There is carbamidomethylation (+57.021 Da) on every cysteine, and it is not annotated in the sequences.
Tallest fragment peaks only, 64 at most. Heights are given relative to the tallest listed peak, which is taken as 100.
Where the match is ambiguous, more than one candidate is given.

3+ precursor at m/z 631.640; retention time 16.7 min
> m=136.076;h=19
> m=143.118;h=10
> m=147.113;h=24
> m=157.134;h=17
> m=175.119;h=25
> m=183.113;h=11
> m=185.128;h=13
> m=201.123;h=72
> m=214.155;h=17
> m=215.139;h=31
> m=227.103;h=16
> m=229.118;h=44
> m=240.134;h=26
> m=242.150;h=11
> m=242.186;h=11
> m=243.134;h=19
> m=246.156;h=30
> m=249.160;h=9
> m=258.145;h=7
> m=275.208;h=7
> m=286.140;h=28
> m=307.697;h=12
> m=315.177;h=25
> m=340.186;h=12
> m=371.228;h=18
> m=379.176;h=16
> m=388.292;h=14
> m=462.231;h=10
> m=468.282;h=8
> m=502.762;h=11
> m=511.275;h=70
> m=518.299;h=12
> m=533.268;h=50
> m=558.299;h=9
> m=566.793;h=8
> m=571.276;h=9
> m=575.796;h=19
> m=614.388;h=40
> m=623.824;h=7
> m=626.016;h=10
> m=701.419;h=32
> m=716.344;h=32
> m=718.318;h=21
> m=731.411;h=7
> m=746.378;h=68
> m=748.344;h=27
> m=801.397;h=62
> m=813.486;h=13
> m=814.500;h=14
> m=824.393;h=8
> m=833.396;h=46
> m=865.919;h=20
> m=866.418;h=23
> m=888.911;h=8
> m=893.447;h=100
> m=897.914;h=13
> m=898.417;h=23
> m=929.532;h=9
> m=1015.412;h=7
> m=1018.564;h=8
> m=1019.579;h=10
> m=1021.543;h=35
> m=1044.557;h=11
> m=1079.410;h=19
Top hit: KAEQM[Oxidation]NMDDLSPELKK
Match probability: 90%
Other contenders: KAEQMNM[Oxidation]DDLSPELKK 5%
Same sequence; the site is what is uncertain.
Mods: oxidation on M5; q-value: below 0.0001
Peak identities (top candidate):
147.113 y(1)
183.113 b(2)-NH3
275.208 y(2)
307.697 y(5)^2+
388.292 y(3)
614.388 y(5)
701.419 y(6)
718.318 b(6)
814.500 y(7)
929.532 y(8)
1015.412 b(9)-CH4SO
1044.557 y(9)
1079.410 b(9)

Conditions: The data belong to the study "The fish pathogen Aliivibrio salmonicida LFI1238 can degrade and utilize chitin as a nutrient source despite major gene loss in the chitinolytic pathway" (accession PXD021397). The sample was sourced from Aliivibrio salmonicida LFI1238. Cultures in minimal medium with 1% beta-chitin harvested at mid-exponential phase; supernatant, pellet and chitin-bound fractions; BugBuster lysis, TCA precipitation, short SDS-gel cleanup, in-gel trypsin digestion, C18 ZipTip; label-free LC-MS/MS on Q Exactive. Experimental condition: strain: LFI1238; medium: minimal medium with 1% beta-chitin as sole carbon source; time: mid-exponential phase. Protease for the digest: trypsin. Acquired on Q Exactive with HCD.